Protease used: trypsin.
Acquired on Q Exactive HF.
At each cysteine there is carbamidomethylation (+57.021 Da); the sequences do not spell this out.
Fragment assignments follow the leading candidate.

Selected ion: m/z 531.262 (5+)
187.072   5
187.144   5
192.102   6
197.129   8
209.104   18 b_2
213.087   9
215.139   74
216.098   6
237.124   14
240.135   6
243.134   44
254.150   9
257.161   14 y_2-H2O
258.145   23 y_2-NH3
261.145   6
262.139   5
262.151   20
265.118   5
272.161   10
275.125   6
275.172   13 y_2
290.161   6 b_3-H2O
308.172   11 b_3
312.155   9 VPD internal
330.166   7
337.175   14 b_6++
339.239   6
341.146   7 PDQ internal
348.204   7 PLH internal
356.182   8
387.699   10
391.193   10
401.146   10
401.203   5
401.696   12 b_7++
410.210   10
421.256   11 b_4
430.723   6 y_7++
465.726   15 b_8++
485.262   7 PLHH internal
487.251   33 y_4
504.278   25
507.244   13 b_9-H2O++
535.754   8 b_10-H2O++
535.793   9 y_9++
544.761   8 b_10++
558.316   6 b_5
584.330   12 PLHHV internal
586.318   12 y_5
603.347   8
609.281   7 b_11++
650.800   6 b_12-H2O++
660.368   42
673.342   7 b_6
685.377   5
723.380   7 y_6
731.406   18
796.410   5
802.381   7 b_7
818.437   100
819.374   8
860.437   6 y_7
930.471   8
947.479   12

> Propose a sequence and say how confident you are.
1. HAVLHDEQTGETYTPLHHVPDQK (0.99)
Apparently also in the isolation window: LESAGVIESR, 2+, precursor 530.79. Ions: 243.134 b_2; 262.151 y_2; 330.166 b_3; 391.193 y_3; 401.203 b_4; 504.278 y_4; 603.347 y_5; 660.368 y_6; 731.406 y_7; 818.437 y_8; 947.479 y_9